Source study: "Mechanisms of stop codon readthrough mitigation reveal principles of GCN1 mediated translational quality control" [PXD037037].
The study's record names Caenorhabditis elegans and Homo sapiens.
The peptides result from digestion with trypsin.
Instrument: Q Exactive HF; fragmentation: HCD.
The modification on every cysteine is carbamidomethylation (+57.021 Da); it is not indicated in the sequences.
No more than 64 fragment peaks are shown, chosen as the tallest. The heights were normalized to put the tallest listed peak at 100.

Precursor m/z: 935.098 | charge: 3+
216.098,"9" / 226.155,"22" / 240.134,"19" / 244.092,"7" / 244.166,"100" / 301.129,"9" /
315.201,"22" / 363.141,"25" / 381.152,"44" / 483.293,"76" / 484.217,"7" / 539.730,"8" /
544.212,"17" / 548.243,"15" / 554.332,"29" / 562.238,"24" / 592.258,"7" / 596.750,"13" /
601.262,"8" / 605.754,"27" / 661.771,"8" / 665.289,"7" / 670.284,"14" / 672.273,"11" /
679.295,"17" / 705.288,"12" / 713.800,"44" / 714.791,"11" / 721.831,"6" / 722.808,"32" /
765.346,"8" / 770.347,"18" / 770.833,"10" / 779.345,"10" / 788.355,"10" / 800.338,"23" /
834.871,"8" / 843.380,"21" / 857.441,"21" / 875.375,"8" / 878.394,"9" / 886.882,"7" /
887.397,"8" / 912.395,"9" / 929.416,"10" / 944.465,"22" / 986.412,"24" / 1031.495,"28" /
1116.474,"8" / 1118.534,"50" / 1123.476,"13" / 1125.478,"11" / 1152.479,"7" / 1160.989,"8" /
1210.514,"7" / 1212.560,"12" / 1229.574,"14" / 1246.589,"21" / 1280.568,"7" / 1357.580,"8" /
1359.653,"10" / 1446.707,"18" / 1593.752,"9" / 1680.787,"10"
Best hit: NEHYQQWHSFSLQSSSSSEAPAAPK, 0.99
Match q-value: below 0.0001 | From protein: glycogenin glucosyltransferase (gyg-2, O45819) | Location: 231-255
Peak assignments:
216.098: a2
226.155: y2-H2O
240.134: internal APA
244.092: b2
244.166: y2
301.129: internal HY
315.201: y3
363.141: b3-H2O
381.152: b3
483.293: y5
544.212: b4
554.332: y6
562.238: b8++
596.750: b9-H2O++
605.754: b9++
670.284: b10-H2O++
672.273: b5
679.295: b10++
713.800: b11-H2O++
722.808: b11++
770.347: b12-H2O++
770.833: b12-NH3++
779.345: b12++
800.338: b6
834.871: b13-NH3++
843.380: b13++
857.441: y9
878.394: b14-NH3++
886.882: b14++
929.416: precursor-NH3+++
944.465: y10
986.412: b7
1031.495: y11
1116.474: b19-H2O++
1118.534: y12
1123.476: b8
1125.478: b19++
1152.479: b20-NH3++
1160.989: b20++
1210.514: b9
1229.574: y13-NH3
1246.589: y13
1280.568: b23++
1357.580: b10
1359.653: y14
1446.707: y15
1593.752: y16
1680.787: y17